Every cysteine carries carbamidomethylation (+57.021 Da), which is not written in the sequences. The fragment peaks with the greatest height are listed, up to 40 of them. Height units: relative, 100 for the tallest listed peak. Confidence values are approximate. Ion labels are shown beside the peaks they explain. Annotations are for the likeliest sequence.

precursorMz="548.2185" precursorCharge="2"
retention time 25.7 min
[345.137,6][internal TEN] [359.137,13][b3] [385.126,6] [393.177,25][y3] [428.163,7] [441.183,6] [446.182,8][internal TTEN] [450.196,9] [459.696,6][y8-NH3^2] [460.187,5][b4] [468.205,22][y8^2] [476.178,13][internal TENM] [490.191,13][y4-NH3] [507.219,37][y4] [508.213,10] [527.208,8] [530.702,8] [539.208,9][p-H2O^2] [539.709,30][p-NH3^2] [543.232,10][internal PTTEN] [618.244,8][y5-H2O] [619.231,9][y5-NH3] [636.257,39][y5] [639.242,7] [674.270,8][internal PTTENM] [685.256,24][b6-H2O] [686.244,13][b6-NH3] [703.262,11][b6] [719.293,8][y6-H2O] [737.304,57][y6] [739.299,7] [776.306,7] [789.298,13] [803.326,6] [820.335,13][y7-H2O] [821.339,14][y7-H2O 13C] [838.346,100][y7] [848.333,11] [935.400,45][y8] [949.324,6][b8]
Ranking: {"CPTTENMDK": "near certain"}
PTMs: only the fixed ones
Molecular formula: C42H70N12O18S2
Monoisotopic mass: 1094.4372 Da
Mass error: -13.5 ppm
Share of listed intensity explained: 84%
Cleavages seen: 7 of 8
Cleavage: one end was not made by the enzyme
Order taken from the database: M7-D8

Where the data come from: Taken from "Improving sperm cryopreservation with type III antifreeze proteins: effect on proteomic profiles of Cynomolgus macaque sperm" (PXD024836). Recorded for this sample: organism: Macaca fascicularis; material: sperm. Cleaved with trypsin. Acquisition was done on timsTOF Pro.